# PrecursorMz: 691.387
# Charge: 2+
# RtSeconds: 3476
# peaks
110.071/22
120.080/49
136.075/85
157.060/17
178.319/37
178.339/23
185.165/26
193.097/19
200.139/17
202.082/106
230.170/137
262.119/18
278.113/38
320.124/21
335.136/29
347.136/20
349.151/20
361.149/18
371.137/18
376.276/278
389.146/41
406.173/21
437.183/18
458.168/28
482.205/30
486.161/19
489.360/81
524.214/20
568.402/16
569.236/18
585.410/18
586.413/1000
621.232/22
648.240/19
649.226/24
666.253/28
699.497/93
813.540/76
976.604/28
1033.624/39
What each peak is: 120.08 is immonium F, 136.08 is immonium Y, 202.08 is b2, 230.17 is intact tag, 262.12 is int NF, 278.11 is int YN, 335.14 is int GYN, 349.15 is b3, 376.28 is y1, 389.15 is b4-NH3, 406.17 is b4, 482.21 is int NFGY, 489.36 is y2, 568.40 is y3-H2O, 569.24 is b5, 586.41 is y3, 666.25 is b6-NH3, 699.50 is y4, 813.54 is y5, 976.60 is y6, 1033.62 is y7
Sequence: SNFGYNIPLK(tmt) 0.99
Modifications: a TMT 6/10/11-plex tag on K10 | Cleavages seen: 8 of 9 | Species: Homo sapiens | Stretches of unproven order: S1-N2

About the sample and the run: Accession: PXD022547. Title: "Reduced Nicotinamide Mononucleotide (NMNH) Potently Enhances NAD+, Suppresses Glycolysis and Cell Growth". The sample was sourced from Homo sapiens. Recorded for this sample: material: cultured cells. For digestion, trypsin was used. Instrument used: Orbitrap Fusion Lumos. Fragmentation used: HCD.